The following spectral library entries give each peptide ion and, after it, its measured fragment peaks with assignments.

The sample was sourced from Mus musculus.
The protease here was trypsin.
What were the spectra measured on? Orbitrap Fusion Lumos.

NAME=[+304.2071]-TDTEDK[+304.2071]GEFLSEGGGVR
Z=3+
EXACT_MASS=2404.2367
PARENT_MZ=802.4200
# m/z,intensity,label
2245.107,100,
445.251,57,y5+
1539.846,50,y12+
866.405,48,b5+
230.170,47,
175.119,43,y1+
1122.555,42,
521.289,41,b2+
1107.542,41,y11+
606.370,40,
921.478,38,y9+
661.327,32,y7+
1884.962,25,y15+
305.214,25,whole tag
762.914,24,
1631.835,21,b9+
774.409,18,y8+
2227.083,18,
1484.772,17,b8+
451.320,14,
574.294,13,y6+
232.177,13,
406.262,12,b1+
1378.710,12,
683.421,12,
388.288,12,
1744.919,11,b10+
1449.713,11,
751.379,10,b4+
678.371,10,b7++
2100.035,8,
1654.873,8,y13+
110.071,8,
649.857,7,b6++
2132.065,7,b15+
428.226,7,y5-NH3+
1723.820,7,
323.225,7,
158.092,7,y1-NH3+
1999.998,7,y16+
$$$$
Confidence in the match: almost certain

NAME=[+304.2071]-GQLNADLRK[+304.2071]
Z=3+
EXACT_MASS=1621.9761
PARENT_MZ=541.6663
# m/z,intensity,label
720.504,100,y3+
1462.845,59,
903.482,49,b6+
451.319,30,y1+
731.425,23,
1312.741,21,
305.214,19,whole tag
288.203,16,
1190.679,15,
490.293,15,b2+
1308.726,14,
1300.707,13,
230.170,13,
560.368,11,
110.071,11,
388.287,10,
603.377,9,b3+
664.400,8,
1306.727,8,
590.393,8,y2-NH3+
418.298,7,
1082.618,7,
323.224,7,
717.420,7,b4+
362.235,7,b1+
921.563,7,
586.838,6,b8++
175.118,5,
120.080,5,
253.165,5,
136.073,5,
697.412,5,
1331.711,5,
360.254,5,
1295.711,4,
1020.612,4,y6+
1338.730,4,
559.367,4,
155.159,4,
788.458,4,b5+
$$$$
Confidence in the match: almost certain

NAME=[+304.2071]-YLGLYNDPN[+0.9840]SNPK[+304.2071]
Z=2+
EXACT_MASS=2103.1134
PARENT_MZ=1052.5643
# m/z,intensity,label
548.371,100,y2+
961.522,83,y6+
1143.595,76,b7+
468.275,46,b1+
749.444,45,y4+
581.359,27,b2+
751.464,26,b4+
638.380,24,b3+
440.281,17,a1+
305.213,15,whole tag
662.413,13,y3+
914.528,13,b5+
1355.673,13,b9+
864.471,13,y5+
451.317,13,y1+
230.169,13,
1028.572,12,b6+
723.471,8,a4+
1556.751,6,b11+
1044.045,6,prec-NH3++
1948.996,6,
943.514,6,y6-H2O+
1190.590,5,y8+
1944.979,5,
414.161,5,internal PN[+0.9840]SN
548.419,5,
392.251,5,
886.530,5,a5+
388.287,5,
1353.653,4,y9+
1523.761,4,y11+
1539.741,4,
1126.564,4,b7-NH3+
553.365,4,a2+
805.404,4,
818.464,4,
547.370,4,
1076.549,3,y7+
232.176,3,
1947.967,3,
$$$$
Confidence in the match: almost certain